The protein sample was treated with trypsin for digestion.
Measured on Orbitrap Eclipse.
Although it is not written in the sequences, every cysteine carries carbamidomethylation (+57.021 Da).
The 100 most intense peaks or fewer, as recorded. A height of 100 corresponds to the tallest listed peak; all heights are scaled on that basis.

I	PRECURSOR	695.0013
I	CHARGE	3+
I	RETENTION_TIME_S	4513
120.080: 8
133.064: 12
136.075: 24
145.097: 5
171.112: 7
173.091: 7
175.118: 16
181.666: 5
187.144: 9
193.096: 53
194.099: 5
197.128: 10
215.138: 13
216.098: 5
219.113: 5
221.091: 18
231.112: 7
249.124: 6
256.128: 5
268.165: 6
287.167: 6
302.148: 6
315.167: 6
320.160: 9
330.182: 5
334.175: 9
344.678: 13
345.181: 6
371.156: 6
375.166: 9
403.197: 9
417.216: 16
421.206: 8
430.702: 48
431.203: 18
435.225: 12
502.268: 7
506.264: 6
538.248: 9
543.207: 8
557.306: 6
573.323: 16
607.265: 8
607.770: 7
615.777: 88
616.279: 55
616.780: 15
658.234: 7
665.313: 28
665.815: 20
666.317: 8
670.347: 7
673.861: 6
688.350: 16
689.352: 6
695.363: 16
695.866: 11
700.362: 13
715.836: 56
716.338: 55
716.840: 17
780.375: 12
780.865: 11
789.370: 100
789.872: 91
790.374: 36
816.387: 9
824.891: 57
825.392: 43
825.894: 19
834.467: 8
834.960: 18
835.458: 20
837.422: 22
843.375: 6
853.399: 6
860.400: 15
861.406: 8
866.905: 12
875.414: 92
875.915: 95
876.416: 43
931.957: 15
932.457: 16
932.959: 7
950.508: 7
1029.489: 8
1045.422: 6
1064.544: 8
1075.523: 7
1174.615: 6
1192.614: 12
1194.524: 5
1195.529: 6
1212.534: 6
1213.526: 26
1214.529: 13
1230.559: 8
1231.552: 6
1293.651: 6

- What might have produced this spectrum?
  GYITAFTVPASDGDDRNQR
Estimated probability: 99%

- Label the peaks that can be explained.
  y14++: 789.370
y16++ isotope: 875.915
y16++: 875.414
y14++ isotope: 789.872
y11++: 615.777
y15++: 824.891
y13++: 715.836
y13++ isotope: 716.338
y11++ isotope: 616.279
a2: 193.096
y7++: 430.702
y16++ 2nd isotope: 876.416
y15++ isotope: 825.392
y14++ 2nd isotope: 790.374
y12++: 665.313
y11-NH3: 1213.526
imm Y: 136.075
y12++ isotope: 665.815
y15++ 2nd isotope: 825.894
b2: 221.091
y7++ isotope: 431.203
y13++ 2nd isotope: 716.840
y17++ isotope: 932.457
y1: 175.118
y5: 688.350
y4: 573.323
y11++ 2nd isotope: 616.780
y17++: 931.957
y7: 860.400
y5++: 344.678
y11-NH3 isotope: 1214.529
int(IT): 215.138
y16-NH3++: 866.905
b4: 435.225
y14-NH3++: 780.865
int(VP): 197.128
int(IT-CO): 187.144
int(TAF): 320.160
b3: 334.175
int(TAFT): 421.206
imm F: 120.080
y11: 1230.559
y12++ 2nd isotope: 666.317
y7 isotope: 861.406
int(PASDGD): 543.207
y11-NH3++: 607.265
b9: 950.508
y17++ 2nd isotope: 932.959
y11-NH3++ isotope: 607.770
y5-H2O: 670.347
int(FT-H2O): 231.112
int(TA): 173.091
y11-H2O: 1212.534
y4++: 287.167
int(PASD): 371.156
y11 isotope: 1231.552
int(VPA): 268.165
y9-NH3: 1045.422
int(FT): 249.124
y5 isotope: 689.352
int(TAF-H2O): 302.148
b5: 506.264
y7-NH3: 843.375
y5++ isotope: 345.181
int(PAS): 256.128
a2 isotope: 194.099
int(TA-CO): 145.097
int(AF): 219.113

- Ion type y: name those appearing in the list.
  y1, y4, y5, y7, y11, y12, y13, y14, y15, y16 and y17.